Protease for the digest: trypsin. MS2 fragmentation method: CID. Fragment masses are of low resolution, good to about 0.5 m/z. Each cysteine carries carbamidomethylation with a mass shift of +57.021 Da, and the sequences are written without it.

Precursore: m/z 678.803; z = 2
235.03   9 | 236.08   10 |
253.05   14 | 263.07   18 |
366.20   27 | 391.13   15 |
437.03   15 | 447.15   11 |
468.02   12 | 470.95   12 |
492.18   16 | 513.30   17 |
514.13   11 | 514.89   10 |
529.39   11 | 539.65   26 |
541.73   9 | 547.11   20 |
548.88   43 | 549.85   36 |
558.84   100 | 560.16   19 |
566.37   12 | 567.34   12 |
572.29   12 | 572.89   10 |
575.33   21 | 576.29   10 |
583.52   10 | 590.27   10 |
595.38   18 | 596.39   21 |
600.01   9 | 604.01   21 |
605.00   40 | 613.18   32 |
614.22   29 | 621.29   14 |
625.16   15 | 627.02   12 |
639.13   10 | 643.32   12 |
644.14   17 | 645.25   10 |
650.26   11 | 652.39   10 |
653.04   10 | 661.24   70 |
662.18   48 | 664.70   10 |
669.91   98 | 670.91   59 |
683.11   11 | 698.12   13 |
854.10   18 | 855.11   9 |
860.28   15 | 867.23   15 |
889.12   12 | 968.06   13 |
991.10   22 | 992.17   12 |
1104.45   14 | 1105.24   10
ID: DHIMTDWDAPR
How sure: 0.98
Molecular formula: C58H85N17O19S
Explained intensity: 19%
Bonds covered: 5 of 10
Measured neutral mass: 1355.591 Da
Order not fixed by the main ion series: T5-D6, W7-R11
Labelled peaks: 669.91 p-18^2+ | 366.20 b3 | 991.10 y8 | 644.14 y5 | 860.28 y7 | 621.29 y10^2+ | 253.05 b2 | 1104.45 y9 | 992.17 y8 isotope | 235.03 b2-18